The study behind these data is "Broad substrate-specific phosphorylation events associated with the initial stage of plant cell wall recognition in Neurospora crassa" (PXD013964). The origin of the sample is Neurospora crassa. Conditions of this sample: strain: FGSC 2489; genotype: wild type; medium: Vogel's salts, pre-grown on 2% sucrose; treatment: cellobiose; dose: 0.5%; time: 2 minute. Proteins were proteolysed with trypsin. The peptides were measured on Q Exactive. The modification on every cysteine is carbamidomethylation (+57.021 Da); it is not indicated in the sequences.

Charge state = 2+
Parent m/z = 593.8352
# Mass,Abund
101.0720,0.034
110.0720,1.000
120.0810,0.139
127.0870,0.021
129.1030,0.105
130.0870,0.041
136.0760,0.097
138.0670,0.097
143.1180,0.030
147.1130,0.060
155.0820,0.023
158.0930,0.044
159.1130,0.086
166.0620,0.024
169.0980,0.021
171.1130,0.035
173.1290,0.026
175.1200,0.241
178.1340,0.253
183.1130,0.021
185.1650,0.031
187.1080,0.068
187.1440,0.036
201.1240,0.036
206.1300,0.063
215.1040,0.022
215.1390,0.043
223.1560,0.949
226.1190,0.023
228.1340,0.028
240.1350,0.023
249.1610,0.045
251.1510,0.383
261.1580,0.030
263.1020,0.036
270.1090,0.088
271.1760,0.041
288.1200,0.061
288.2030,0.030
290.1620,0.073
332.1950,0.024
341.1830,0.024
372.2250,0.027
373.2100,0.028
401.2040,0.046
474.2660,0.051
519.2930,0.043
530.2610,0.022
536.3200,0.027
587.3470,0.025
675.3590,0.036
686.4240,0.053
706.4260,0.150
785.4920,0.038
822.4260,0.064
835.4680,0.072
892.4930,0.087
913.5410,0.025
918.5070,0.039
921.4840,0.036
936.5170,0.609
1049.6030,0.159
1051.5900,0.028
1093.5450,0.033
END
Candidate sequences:
* HITEGIFTIR, very strong
Modified residues: none
Calculated monoisotopic mass: 1185.6506 Da
Precursor error: +4.4 ppm
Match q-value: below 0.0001
Organism: Neurospora crassa
Observed mass: 1185.656 Da
Order not shown by the fragments: G5-I6, F7-T8
Peak assignments: 175.12 (y1 +R), 288.20 (y2 +I), 536.32 (y4 +FT), 706.43 (y6 +GI), 835.47 (y7 +E), 936.52 (y8 +T), 1049.60 (y9 +I), 251.15 (b2 +HI), 158.09 (y1-NH3), 271.18 (y2-NH3), 372.23 (y3-NH3), 519.29 (y4-NH3), 918.51 (y8-H2O), 223.16 (a2), 143.12 (internal GI-CO), 171.11 (internal GI), 187.14 (internal IT-CO), 215.14 (internal IT), 261.16 (internal IF), 270.11 (internal TEG-H2O), 288.12 (internal TEG), 401.20 (internal ITEG), 110.07 (Imm-H), 120.08 (Imm-F)